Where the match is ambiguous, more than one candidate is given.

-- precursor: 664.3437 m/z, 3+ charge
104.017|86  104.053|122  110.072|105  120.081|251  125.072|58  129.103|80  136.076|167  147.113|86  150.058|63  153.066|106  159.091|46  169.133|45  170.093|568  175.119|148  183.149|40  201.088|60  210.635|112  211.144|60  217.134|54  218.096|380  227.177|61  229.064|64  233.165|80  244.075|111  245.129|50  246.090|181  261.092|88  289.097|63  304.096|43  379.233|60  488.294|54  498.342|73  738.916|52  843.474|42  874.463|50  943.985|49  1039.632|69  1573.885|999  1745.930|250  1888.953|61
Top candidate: NMGDPFFANRETLPLLR - 0.90
Modified residues: none | Error: -0.1 ppm | Explained intensity: 55% | Bond coverage: 5 of 16 | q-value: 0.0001 | Taxon: Bacillus subtilis | Residues the ladder does not order: N1-M2, G3-D4, F6-L13, P14-L16
Assigned peaks:
- 104.053: imm. M
- 120.081: imm. F
- 175.119: y1
- 183.149: int LP-CO
- 211.144: int LP
- 217.134: int PF-CO
- 218.096: a2
- 227.177: int LL
- 229.064: b2-NH3
- 245.129: int PF
- 246.090: b2
- 304.096: int MGD
- 498.342: y4
- 738.916: y12 2+
- 1573.885: y13
- 1745.930: y15

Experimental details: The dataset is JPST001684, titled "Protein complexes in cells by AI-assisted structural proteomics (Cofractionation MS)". The biological source of the sample is Bacillus subtilis subsp. subtilis str. 168. Sample details: strain: 168. Enzyme used for proteolysis: trypsin. Instrument used: Q Exactive.